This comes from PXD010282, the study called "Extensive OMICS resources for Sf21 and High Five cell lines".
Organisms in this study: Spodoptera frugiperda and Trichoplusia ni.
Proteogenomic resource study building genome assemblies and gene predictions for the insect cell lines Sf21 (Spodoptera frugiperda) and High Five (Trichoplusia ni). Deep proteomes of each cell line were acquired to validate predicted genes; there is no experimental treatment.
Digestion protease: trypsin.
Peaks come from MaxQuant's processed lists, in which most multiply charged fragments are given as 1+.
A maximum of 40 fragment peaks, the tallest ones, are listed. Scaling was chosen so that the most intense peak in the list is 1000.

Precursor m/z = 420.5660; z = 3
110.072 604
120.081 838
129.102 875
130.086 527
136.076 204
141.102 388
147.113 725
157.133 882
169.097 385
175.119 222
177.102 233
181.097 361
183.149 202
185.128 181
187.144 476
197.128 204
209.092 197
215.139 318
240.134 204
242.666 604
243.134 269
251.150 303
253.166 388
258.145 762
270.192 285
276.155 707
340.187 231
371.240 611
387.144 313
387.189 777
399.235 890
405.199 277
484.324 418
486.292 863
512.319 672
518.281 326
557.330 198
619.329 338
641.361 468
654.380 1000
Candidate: LREIETLEEK
Conf.: 99%
Formula: C54H94N14O20
Matched intensity: 55%
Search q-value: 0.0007
Measured neutral mass: 1258.676 Da
Residues the ladder does not order: L1-R2
Peak identities:
110.072 604 ?
120.081 838 ?
129.102 875 y1-H2O
130.086 527 y1-NH3
136.076 204 ?
141.102 388 ?
147.113 725 y1
157.133 882 ?
169.097 385 ?
175.119 222 ?
177.102 233 ?
181.097 361 ?
183.149 202 ?
185.128 181 ?
187.144 476 TL-CO internal
197.128 204 TL-H2O internal
209.092 197 ?
215.139 318 TL internal
240.134 204 ?
242.666 604 ?
243.134 269 EI internal
251.150 303 ?
253.166 388 b2-NH3
258.145 762 y2-H2O
270.192 285 b2
276.155 707 y2
340.187 231 ?
371.240 611 a3
387.144 313 ?
387.189 777 y3-H2O
399.235 890 b3
405.199 277 y3
484.324 418 a4
486.292 863 ?
512.319 672 b4
518.281 326 y4
557.330 198 ?
619.329 338 y5
641.361 468 b5
654.380 1000 ?